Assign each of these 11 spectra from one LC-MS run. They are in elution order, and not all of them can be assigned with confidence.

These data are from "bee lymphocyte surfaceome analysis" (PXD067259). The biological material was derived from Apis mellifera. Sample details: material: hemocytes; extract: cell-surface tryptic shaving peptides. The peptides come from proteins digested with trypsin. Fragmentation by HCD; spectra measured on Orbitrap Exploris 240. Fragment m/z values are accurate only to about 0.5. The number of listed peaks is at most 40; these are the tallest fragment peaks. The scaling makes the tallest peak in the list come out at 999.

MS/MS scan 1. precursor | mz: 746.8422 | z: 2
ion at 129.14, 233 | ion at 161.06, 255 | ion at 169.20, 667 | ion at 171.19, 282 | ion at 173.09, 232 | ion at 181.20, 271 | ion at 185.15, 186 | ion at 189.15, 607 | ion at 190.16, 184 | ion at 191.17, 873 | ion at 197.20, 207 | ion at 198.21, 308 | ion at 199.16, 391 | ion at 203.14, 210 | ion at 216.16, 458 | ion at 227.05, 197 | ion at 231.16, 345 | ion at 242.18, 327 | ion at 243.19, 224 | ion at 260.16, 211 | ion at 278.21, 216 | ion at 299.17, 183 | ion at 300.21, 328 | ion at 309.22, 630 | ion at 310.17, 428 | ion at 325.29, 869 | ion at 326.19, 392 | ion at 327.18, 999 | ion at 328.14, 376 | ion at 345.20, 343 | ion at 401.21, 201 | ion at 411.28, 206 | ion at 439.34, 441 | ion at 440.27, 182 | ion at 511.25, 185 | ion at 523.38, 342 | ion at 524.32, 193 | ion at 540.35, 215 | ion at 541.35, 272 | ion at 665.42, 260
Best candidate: unassigned

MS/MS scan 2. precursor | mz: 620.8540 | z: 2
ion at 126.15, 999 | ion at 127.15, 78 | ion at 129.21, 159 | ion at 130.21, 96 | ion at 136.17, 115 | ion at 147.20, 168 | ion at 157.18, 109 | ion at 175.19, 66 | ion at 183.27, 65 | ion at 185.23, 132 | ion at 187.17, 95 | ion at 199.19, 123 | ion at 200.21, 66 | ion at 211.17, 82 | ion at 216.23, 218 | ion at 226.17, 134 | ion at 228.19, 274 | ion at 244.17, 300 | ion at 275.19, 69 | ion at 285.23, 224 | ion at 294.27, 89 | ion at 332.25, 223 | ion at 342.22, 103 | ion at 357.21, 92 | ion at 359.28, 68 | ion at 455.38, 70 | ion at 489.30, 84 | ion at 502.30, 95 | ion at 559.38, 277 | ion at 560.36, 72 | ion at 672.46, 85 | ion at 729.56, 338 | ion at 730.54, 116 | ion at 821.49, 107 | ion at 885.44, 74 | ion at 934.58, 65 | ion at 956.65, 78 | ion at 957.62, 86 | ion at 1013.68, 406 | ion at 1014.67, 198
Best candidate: no reliable match

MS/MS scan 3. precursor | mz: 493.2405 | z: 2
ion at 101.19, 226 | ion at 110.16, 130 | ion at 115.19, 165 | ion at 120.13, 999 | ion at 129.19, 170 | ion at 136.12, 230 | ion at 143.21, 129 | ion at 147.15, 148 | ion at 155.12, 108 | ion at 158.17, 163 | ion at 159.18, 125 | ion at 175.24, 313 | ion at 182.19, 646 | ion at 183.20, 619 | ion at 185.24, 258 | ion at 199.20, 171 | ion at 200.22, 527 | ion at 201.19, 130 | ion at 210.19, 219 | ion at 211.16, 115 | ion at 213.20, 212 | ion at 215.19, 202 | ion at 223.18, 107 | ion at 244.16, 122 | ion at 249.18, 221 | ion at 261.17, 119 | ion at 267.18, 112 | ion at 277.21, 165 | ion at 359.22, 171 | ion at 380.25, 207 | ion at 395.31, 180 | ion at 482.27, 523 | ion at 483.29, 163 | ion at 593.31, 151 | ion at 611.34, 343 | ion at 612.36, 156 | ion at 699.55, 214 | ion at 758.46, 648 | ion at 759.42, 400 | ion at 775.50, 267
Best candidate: QVFESYGR, 95%
Mods: none | Intensity explained: 53% | Taxon: Apis mellifera
Peak assignments: 101.19 -> a(1), 120.13 -> imm(F), 136.12 -> imm(Y), 158.17 -> y(1)-NH3, 175.24 -> y(1), 200.22 -> a(2), 210.19 -> b(2)-H2O, 215.19 -> y(2)-NH3, 395.31 -> y(3), 482.27 -> y(4), 483.29 -> y(4) 13C, 593.31 -> y(5)-H2O, 611.34 -> y(5), 612.36 -> y(5) 13C, 758.46 -> y(6), 759.42 -> y(6) 13C

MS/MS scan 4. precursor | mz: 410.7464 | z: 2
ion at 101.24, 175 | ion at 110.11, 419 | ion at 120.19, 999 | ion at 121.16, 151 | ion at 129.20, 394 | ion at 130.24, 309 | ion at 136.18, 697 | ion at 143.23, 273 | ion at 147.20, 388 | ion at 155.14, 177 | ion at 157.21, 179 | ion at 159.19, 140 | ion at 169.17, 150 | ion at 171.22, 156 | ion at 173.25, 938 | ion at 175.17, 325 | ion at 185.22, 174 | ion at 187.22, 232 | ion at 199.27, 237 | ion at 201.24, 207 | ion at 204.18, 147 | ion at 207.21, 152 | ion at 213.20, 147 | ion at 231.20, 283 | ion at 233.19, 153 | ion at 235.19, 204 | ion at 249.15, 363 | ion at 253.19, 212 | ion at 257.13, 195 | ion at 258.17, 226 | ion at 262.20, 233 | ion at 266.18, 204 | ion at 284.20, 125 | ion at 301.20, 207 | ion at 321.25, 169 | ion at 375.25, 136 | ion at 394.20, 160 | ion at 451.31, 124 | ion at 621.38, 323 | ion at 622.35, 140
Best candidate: no reliable match

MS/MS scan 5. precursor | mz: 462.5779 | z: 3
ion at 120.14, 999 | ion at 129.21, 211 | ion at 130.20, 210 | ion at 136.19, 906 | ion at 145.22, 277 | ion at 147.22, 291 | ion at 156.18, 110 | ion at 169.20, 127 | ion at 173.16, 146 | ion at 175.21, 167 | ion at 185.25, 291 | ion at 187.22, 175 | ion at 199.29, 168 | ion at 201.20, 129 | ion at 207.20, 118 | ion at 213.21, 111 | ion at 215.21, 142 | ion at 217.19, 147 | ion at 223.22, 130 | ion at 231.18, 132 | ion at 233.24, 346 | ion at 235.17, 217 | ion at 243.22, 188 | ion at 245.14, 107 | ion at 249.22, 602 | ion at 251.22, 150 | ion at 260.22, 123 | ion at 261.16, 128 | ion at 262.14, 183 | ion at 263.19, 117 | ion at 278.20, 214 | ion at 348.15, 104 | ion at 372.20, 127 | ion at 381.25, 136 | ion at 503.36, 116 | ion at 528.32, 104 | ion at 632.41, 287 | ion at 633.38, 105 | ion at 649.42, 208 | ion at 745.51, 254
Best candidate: LFNEHIEQLSR, 95%
Mods: none | Intensity explained: 31% | Taxon: Apis mellifera
Peak assignments: 120.14 -> imm(F), 175.21 -> y(1), 233.24 -> a(2), 243.22 -> b(2)-H2O, 261.16 -> b(2), 262.14 -> y(2), 503.36 -> y(4), 632.41 -> y(5), 633.38 -> y(5) 13C, 745.51 -> y(6)

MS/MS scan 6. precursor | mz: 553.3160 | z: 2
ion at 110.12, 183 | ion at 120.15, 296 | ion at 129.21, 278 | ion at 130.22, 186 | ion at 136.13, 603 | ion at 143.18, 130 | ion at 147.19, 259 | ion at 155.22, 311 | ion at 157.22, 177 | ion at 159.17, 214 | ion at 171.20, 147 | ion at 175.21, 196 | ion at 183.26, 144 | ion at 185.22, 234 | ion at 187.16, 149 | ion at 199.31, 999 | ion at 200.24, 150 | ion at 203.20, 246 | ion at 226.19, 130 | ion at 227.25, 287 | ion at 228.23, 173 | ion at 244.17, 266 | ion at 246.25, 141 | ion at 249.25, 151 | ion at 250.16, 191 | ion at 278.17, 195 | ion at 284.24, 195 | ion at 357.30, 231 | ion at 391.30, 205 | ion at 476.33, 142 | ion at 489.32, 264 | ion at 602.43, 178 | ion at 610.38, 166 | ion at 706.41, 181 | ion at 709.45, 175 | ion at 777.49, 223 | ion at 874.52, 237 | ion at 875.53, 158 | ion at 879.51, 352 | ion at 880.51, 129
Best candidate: IINYINEVK, 90%
Mods: none | Intensity explained: 42% | Taxon: Apis mellifera
Peak assignments: 129.21 -> y(1)-H2O, 136.13 -> imm(Y), 147.19 -> y(1), 199.31 -> a(2), 227.25 -> b(2), 246.25 -> y(2), 357.30 -> y(3)-H2O, 476.33 -> a(4), 489.32 -> y(4), 602.43 -> y(5), 879.51 -> y(7), 880.51 -> y(7) 13C

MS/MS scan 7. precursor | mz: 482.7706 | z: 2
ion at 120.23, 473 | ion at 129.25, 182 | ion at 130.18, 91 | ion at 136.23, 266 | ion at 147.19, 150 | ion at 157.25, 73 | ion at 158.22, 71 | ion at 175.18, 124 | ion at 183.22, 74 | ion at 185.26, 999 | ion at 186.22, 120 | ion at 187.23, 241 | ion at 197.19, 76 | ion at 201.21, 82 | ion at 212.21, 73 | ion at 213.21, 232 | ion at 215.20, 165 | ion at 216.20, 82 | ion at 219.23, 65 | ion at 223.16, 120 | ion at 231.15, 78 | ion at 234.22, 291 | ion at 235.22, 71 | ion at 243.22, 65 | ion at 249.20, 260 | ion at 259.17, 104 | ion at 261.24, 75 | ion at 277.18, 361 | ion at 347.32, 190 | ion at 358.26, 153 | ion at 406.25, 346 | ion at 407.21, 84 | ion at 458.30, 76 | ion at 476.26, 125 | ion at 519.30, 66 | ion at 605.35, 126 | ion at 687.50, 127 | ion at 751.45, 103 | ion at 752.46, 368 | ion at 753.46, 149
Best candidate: LVFEELSK, 98%
Mods: none | Intensity explained: 48% | Taxon: Apis mellifera
Peak assignments: 120.23 -> imm(F), 129.25 -> y(1)-H2O, 147.19 -> y(1), 185.26 -> a(2), 213.21 -> b(2), 234.22 -> y(2), 347.32 -> y(3), 458.30 -> y(4)-H2O, 476.26 -> y(4), 605.35 -> y(5), 752.46 -> y(6), 753.46 -> y(6) 13C

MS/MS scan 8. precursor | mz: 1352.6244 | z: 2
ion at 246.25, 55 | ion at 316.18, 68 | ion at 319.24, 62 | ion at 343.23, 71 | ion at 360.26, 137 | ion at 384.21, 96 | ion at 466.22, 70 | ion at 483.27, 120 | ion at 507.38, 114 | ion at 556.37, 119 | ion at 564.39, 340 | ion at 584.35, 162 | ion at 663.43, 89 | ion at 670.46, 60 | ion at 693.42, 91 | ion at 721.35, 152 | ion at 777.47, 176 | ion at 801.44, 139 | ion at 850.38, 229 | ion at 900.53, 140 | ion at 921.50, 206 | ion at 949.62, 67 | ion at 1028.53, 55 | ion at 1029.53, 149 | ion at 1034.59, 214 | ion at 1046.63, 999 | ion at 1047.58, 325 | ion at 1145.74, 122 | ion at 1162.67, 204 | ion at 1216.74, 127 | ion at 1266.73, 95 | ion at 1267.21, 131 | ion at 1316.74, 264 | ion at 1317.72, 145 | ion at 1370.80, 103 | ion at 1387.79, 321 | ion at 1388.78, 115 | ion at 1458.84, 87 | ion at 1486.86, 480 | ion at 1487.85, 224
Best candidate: unidentified

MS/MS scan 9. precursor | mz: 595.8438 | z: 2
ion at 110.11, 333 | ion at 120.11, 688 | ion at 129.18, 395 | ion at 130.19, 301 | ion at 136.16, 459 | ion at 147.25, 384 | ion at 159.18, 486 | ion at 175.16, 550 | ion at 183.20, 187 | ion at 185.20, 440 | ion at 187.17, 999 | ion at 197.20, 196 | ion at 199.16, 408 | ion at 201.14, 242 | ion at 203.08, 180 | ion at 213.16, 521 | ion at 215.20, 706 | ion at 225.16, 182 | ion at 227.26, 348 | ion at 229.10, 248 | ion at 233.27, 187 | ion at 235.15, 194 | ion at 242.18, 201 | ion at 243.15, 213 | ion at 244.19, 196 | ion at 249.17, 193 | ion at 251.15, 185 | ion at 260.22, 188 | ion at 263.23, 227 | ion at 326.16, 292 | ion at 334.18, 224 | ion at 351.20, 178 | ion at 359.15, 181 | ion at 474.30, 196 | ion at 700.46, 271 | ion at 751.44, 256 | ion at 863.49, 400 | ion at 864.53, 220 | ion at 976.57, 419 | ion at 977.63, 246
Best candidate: no confident match

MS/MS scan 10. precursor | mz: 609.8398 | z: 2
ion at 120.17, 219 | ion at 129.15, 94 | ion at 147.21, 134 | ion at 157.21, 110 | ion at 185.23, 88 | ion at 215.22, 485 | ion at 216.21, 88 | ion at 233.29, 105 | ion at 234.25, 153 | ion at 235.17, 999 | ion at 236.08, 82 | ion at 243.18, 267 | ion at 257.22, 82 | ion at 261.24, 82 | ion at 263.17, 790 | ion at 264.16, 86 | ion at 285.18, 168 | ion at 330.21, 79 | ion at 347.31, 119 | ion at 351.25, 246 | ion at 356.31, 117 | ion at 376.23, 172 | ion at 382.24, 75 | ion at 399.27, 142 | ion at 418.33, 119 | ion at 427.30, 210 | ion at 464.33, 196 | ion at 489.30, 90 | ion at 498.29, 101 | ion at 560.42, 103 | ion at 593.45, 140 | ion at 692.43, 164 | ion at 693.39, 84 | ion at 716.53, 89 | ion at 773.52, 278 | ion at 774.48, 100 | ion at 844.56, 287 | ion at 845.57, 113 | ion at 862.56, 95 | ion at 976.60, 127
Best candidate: IENGLVELGFK, 99%
Mods: none | Intensity explained: 35% | Taxon: Apis mellifera
Peak assignments: 120.17 -> imm(F), 129.15 -> y(1)-H2O, 147.21 -> y(1), 215.22 -> a(2), 243.18 -> b(2), 351.25 -> y(3), 464.33 -> y(4), 593.45 -> y(5), 692.43 -> y(6), 693.39 -> y(6) 13C, 844.56 -> y(8)-H2O, 862.56 -> y(8), 976.60 -> y(9)

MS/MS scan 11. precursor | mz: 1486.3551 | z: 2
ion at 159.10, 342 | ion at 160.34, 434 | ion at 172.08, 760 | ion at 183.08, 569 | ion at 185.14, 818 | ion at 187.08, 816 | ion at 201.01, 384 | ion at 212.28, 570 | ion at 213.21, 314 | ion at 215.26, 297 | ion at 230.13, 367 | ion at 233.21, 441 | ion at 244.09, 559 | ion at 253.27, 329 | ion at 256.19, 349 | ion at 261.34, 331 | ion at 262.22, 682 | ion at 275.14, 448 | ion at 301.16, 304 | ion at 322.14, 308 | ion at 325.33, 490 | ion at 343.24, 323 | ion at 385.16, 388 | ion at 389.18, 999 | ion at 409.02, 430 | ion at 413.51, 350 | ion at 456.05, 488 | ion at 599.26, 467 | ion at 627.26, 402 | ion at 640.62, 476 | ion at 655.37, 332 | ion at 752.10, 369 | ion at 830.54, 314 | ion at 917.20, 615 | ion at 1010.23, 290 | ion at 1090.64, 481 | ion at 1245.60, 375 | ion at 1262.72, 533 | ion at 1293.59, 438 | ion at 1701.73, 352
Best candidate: no confident match